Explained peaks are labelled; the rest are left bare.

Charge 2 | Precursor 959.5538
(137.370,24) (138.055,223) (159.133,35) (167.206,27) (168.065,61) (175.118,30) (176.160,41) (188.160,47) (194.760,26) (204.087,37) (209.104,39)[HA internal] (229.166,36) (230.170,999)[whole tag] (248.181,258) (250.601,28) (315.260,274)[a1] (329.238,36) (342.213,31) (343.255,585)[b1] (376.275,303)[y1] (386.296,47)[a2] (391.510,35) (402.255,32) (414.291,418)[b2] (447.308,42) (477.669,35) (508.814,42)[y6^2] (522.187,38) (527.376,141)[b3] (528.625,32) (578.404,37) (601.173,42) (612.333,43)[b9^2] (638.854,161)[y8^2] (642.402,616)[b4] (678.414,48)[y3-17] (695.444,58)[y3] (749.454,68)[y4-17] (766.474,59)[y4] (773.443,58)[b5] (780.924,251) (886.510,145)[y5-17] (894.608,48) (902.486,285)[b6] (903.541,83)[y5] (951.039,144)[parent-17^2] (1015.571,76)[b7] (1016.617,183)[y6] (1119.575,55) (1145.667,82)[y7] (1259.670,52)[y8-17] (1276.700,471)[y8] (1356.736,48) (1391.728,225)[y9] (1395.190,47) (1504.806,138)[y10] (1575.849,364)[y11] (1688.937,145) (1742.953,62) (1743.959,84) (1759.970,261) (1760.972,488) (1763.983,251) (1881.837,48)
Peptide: [TMT6plex]-LALDMEIHAYRK[TMT6plex] - 99%
Modified residues: a TMT 6/10/11-plex tag on the N-terminus and a TMT 6/10/11-plex tag on K12; Precursor error: +1.0 ppm; Bond coverage: 10 of 11; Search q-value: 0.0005; Taxon: Homo sapiens; Neutral mass: 1917.093 Da; Order taken from the database: Y10-R11

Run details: In terms of species, the sample is from Homo sapiens. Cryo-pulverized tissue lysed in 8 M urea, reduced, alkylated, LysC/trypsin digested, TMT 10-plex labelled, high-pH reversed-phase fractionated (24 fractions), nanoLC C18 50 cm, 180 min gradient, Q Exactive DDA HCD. Sample details: material: lung tissue; clinical group: never-smoker lung adenocarcinoma without EGFR or ALK alteration; extract: tryptic peptides, high-pH reversed-phase fraction, global proteome; fraction: 2. The enzyme used for digestion was trypsin. Which instrument and fragmentation? Q Exactive and HCD.